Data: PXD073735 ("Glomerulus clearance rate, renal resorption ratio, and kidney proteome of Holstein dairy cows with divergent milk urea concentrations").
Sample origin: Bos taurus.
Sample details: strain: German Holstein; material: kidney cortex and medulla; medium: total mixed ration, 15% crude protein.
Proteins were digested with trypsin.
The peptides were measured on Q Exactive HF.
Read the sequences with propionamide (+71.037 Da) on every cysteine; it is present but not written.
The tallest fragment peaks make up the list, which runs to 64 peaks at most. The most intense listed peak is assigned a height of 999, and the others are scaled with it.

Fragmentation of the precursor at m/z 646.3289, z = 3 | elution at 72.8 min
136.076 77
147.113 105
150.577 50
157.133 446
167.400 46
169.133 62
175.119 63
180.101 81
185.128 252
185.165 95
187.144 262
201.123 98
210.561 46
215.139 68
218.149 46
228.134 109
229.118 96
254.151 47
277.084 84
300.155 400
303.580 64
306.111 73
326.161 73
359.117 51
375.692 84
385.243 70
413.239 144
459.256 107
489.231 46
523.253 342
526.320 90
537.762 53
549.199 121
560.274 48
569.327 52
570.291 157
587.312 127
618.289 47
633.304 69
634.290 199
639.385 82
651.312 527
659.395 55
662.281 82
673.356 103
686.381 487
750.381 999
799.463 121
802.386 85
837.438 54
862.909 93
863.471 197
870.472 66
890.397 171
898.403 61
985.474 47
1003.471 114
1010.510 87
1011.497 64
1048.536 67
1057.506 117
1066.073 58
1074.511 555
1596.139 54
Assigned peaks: y(1) (147.113), a(2) (157.133), b(2) (185.128), y(2)-NH3 (201.123), y(2) (218.149), int(VQ) (228.134), int(LD) (229.118), int(M[Oxidation]E) (277.084), b(3) (300.155), int(SM[Oxidation]A) (306.111), y(6)++ (326.161), y(7)++ (375.692), a(4) (385.243), b(4) (413.239), y(5)-CH4SO (459.256), y(5) (523.253), b(5) (526.320), y(6)-CH4SO (587.312), y(6)-H2O (633.304), y(6)-NH3 (634.290), y(6) (651.312), b(6) (673.356), y(7)-CH4SO (686.381), y(7) (750.381), y(8)-CH4SO (799.463), y(8) (863.471), b(9)-H2O (985.474), b(9) (1003.471), b(10)-CH4SO (1010.510), y(10) (1048.536), b(10) (1074.511)
Hits:
#1 ALDLLM[Oxidation]ESNAIVQSM[Oxidation]AAK (prob. 0.99)
PTMs: oxidation on M6 and oxidation on M15; Elemental formula: C81H141N21O29S2; Calculated mass: 1935.9646 Da; Share of listed intensity explained: 71%; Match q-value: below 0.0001; From protein: 2-amino-3-ketobutyrate coenzyme A ligase, mitochondrial (GCAT, Q0P5L8); Protein's organism: Bos taurus; Precursor neutral mass: 1935.965 Da; Order not shown by the fragments: A1-L2, E7-S8, S14-A16